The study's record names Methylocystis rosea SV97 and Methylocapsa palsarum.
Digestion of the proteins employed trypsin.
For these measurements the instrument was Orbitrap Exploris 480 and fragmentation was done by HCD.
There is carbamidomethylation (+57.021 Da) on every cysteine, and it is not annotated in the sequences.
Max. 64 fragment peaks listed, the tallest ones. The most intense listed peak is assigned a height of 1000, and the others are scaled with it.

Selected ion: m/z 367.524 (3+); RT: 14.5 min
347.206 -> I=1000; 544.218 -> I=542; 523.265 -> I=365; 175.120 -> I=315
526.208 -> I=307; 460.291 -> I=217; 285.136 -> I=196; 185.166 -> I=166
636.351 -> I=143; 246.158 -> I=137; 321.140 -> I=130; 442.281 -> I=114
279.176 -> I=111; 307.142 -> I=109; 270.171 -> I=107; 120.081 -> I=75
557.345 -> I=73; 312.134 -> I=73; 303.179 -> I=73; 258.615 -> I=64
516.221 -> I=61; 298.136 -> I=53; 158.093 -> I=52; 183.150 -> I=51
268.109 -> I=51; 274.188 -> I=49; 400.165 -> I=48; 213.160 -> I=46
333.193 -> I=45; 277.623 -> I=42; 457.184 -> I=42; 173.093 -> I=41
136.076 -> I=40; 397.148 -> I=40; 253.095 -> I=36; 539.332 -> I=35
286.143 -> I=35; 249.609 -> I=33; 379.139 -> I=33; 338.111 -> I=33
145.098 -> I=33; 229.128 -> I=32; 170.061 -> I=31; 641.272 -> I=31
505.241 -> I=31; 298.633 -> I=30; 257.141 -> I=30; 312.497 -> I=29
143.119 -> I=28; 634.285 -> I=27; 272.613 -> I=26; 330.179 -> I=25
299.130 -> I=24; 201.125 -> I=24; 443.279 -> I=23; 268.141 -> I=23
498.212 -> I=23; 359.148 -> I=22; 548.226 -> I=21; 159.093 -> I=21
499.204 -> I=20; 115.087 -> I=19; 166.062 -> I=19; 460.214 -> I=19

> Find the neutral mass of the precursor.
Mass (neutral) 1099.550 Da, computed as (m/z − 1.00728) × 3.

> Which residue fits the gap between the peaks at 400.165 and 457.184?
Spacing 57.019 -> glycine (G), residue mass 57.021.

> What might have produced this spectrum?
  FHDGSPLTAR (confident, 99%)

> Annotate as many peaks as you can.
[(120.081, "imm F"), (145.098, "internal-TA-CO"), (158.093, "y1-NH3"), (173.093, "internal-TA"), (175.120, "y1"), (229.128, "y2-NH3"), (246.158, "y2"), (253.095, "internal-HD"), (257.141, "a2"), (270.171, "y5-H2O++"), (272.613, "b5++"), (279.176, "y5++"), (285.136, "b2"), (312.134, "b6-H2O++"), (321.140, "b6++"), (330.179, "y3-NH3"), (347.206, "y3"), (397.148, "internal-HDGS"), (400.165, "b3"), (442.281, "y4-H2O"), (457.184, "b4"), (460.291, "y4"), (516.221, "a5"), (526.208, "b5-H2O"), (539.332, "y5-H2O"), (544.218, "b5"), (557.345, "y5"), (641.272, "b6")]

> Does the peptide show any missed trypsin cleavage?
It has none.